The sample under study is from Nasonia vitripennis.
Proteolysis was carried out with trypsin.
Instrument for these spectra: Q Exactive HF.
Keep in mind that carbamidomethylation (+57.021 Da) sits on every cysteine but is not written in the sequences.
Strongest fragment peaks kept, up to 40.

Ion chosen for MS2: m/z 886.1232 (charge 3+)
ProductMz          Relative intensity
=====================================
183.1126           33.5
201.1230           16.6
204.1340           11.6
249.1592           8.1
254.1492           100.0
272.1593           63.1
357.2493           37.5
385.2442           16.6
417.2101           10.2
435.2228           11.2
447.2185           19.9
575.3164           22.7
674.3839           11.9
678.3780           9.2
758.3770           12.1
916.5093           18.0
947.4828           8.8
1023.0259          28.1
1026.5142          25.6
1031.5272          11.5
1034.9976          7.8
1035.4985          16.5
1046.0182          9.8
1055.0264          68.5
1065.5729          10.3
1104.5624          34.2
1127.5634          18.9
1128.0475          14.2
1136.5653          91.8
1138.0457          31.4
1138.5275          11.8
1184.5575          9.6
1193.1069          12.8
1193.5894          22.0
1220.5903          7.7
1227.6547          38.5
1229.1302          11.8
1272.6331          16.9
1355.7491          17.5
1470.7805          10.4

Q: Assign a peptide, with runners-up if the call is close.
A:
1. LSAIYGGTYM(ox)LDKPVDEIVKQDGK (0.99)

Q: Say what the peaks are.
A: 183.1126 = b2-H2O, 201.1230 = b2, 204.1340 = y2, 254.1492 = b3-H2O, 272.1593 = b3, 357.2493 = a4, 385.2442 = b4, 435.2228 = internal SAIY, 447.2185 = y4, 575.3164 = y5, 674.3839 = y6, 678.3780 = y12^2+, 916.5093 = y8, 947.4828 = y16^2+, 1023.0259 = y19-CH4SO^2+, 1026.5142 = y18^2+, 1031.5272 = y9, 1046.0182 = y19-H2O^2+, 1055.0264 = y19^2+, 1104.5624 = y20-CH4SO^2+, 1127.5634 = y20-H2O^2+, 1128.0475 = y20-NH3^2+, 1136.5653 = y20^2+, 1193.1069 = y21^2+, 1227.6547 = y11, 1355.7491 = y12, 1470.7805 = y13

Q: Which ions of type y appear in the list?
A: y2, y4, y5, y6, y8, y9, y11, y12, y13, y16, y18, y19, y20 and y21.

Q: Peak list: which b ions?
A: b2, b3 and b4.

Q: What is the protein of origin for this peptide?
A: Rab GDP dissociation inhibitor (A0A7M7Q2W4), residues 240 to 263 (not unique: other genes encoding it, 1).

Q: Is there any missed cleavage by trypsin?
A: 1 altogether: after K20.